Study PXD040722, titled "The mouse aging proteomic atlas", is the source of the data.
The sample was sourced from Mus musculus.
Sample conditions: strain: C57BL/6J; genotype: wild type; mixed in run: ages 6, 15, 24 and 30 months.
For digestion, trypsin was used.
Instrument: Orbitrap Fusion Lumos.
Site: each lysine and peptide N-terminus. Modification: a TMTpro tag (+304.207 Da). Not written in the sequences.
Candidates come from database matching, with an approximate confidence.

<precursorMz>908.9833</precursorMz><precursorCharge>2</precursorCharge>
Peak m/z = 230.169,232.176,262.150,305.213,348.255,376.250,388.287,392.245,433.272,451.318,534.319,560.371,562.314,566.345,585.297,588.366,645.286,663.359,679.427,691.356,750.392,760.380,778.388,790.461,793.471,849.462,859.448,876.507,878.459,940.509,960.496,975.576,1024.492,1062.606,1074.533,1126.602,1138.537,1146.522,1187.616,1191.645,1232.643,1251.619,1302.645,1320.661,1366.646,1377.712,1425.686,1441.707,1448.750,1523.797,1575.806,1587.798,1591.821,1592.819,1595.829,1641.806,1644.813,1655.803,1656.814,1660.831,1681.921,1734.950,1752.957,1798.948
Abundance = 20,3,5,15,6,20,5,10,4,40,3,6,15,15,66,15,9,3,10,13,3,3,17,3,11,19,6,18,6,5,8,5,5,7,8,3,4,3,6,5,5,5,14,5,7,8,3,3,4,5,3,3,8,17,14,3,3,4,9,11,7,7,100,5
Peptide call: AGEESVM[Oxidation]NLDK (99%)
Modified residues: oxidation on M7
Share of listed intensity explained: 43%
Bond coverage: 10 of 10
From protein: Succinate dehydrogenase [ubiquinone] flavoprotein subunit, mitochondrial (Sdha, Q8K2B3)
Residues: 488-498
Specificity: one end was not made by the enzyme
Stretches of unproven order: none
Peaks accounted for: cleaved tag at 305.213; a1 at 348.255; b1 at 376.250; b2 at 433.272; y1 at 451.318; a3 at 534.319; b3 at 562.314; y2 at 566.345; a4 at 663.359; y3 at 679.427; b4 at 691.356; a5 at 750.392; b5-H2O at 760.380; b5 at 778.388; y4 at 793.471; b6-H2O at 859.448; y5-CH4SO at 876.507; y5 at 940.509; b7-CH4SO at 960.496; y6-CH4SO at 975.576; b7 at 1024.492; y7-CH4SO at 1062.606; b8-CH4SO at 1074.533; y7 at 1126.602; b8 at 1138.537; b9-CH4SO at 1187.616; y8-CH4SO at 1191.645; b9 at 1251.619; b10-CH4SO at 1302.645; b10 at 1366.646; y10-CH4SO at 1377.712; y10 at 1441.707